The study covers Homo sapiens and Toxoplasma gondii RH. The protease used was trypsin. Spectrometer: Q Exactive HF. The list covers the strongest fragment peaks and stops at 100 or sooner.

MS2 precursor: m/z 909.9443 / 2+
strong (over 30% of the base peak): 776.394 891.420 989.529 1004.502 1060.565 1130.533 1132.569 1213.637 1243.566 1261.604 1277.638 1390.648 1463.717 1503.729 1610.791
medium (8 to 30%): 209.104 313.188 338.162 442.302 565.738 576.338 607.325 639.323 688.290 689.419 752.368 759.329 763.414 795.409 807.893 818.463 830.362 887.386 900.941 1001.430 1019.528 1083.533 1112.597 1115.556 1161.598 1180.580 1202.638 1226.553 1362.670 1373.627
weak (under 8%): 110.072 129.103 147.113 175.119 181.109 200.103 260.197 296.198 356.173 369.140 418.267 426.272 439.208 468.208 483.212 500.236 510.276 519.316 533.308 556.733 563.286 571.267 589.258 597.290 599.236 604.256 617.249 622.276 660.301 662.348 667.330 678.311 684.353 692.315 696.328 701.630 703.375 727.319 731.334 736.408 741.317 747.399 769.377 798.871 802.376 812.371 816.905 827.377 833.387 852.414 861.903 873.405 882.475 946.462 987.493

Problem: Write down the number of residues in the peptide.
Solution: 18 amino acid residues.

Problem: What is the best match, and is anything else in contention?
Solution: HAFTC[+57.0215]AAAGNELGTSALK (99%)

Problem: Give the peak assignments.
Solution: 110.072 -> immonium H, 129.103 -> y_1-H2O, 147.113 -> y_1, 181.109 -> a_2, 200.103 -> internal-AAG, 209.104 -> b_2, 260.197 -> y_2, 338.162 -> b_3-H2O, 356.173 -> b_3, 418.267 -> y_4, 439.208 -> b_4-H2O, 519.316 -> y_5, 556.733 -> b_11-H2O^2+, 565.738 -> b_11^2+, 576.338 -> y_6, 589.258 -> a_5, 599.236 -> b_5-H2O, 617.249 -> b_5, 622.276 -> b_12^2+, 688.290 -> b_6, 689.419 -> y_7, 692.315 -> b_14-H2O^2+, 731.334 -> a_7, 741.317 -> b_7-H2O, 759.329 -> b_7, 818.463 -> y_8, 830.362 -> b_8, 887.386 -> b_9, 900.941 -> parent-H2O^2+, 989.529 -> y_10, 1001.430 -> b_10, 1060.565 -> y_11, 1202.638 -> y_13, 1243.566 -> b_12, 1362.670 -> y_14, 1463.717 -> y_15, 1610.791 -> y_16
Probable co-eluting peptide: IAQLEEQLDNETKER, 2+, precursor 908.46. Ions: 175.119 -> y_1, 313.188 -> b_3, 426.272 -> b_4, 533.308 -> y_4, 662.348 -> y_5, 776.394 -> y_6, 891.420 -> y_7, 1004.502 -> y_8, 1132.569 -> y_9, 1261.604 -> y_10, 1390.648 -> y_11, 1503.729 -> y_12